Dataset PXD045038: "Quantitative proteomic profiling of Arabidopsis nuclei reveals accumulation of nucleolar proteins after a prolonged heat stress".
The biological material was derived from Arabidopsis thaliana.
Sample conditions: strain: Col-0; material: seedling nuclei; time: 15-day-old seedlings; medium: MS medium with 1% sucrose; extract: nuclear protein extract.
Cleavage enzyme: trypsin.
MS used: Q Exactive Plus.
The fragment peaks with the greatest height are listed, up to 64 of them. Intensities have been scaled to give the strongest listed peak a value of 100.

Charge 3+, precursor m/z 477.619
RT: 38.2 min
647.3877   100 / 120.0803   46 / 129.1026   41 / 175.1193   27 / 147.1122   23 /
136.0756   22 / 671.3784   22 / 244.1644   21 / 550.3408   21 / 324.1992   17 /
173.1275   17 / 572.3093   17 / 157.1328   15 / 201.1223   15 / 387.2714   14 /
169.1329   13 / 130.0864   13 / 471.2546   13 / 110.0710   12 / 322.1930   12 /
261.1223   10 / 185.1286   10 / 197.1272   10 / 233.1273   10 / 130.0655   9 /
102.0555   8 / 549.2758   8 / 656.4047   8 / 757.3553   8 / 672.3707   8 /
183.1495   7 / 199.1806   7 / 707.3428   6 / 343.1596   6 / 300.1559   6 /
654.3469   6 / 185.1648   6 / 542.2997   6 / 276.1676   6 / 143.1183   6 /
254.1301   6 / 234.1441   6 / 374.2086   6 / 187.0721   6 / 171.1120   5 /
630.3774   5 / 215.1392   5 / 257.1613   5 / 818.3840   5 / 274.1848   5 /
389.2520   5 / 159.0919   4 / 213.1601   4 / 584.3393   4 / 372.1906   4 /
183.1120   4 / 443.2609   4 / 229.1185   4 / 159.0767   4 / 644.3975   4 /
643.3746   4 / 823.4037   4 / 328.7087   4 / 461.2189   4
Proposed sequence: SLKQDVLPYLVR
Confidence: very high
Modified residues: none | Matched intensity: 44% | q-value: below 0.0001 | Neutral mass: 1429.835 Da | Stretches of unproven order: S1-L2, K3-D5
Assignments: [(175.1193, "y1"), (274.1848, "y2"), (387.2714, "y3"), (550.3408, "y4"), (647.3877, "y5"), (324.1992, "y5²⁺"), (201.1223, "b2"), (572.3093, "b5"), (671.3784, "b6"), (257.1613, "y2-NH3"), (183.1120, "b2-H2O"), (654.3469, "b6-NH3"), (173.1275, "a2"), (643.3746, "a6"), (343.1596, "QDV internal"), (372.1906, "KQD internal"), (374.2086, "LPY internal"), (471.2546, "KQDV internal"), (136.0756, "Imm-Y")]